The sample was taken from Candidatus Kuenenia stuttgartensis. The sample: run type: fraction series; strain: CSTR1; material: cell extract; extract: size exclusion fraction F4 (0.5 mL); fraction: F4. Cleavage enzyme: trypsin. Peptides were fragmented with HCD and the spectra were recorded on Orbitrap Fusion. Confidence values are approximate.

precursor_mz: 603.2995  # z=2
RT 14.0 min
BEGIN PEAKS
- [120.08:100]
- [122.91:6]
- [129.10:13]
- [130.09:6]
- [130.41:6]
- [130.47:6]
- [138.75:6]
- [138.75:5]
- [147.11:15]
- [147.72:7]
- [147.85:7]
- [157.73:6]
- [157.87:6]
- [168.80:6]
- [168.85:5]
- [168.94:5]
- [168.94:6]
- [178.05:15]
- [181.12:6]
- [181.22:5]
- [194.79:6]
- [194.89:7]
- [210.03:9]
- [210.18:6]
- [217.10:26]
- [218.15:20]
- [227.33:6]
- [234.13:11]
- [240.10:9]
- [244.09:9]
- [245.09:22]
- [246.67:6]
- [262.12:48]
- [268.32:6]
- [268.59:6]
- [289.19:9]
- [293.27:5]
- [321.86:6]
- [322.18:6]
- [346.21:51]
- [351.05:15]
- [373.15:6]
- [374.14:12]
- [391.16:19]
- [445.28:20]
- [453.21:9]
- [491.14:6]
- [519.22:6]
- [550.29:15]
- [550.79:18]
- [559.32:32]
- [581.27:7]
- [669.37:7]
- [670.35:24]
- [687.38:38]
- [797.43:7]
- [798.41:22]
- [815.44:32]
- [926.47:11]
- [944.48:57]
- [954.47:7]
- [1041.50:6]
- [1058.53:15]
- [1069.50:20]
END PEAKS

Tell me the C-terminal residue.
Residue: lysine (K).

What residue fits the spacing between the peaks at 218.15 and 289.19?
Gap of 71.04 observed, consistent with residue mass 71.04 for alanine (A).

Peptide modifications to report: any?
None.

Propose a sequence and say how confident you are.
FNEQQNVGAAK, probability 99%

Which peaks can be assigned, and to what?
120.08: imm(F), 944.48: y9, 346.21: y4, 262.12: b2, 687.38: y7, 815.44: y8, 559.32: y6, 670.35: y7-17, 798.41: y8-17, 245.09: b2-17, 218.15: y2, 445.28: y5, 391.16: b3, 1058.53: y10, 147.11: y1, 129.10: y1-18, 374.14: b3-17, 926.47: y9-18, 234.13: a2, 289.19: y3, 244.09: NE internal, 519.22: b4, 1041.50: y10-17, 130.09: y1-17, 373.15: b3-18

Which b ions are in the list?
b2, b3 and b4.

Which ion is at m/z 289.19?
m/z 289.19 is assigned as y3, that is, the last 3 residues (AAK), charge 1+.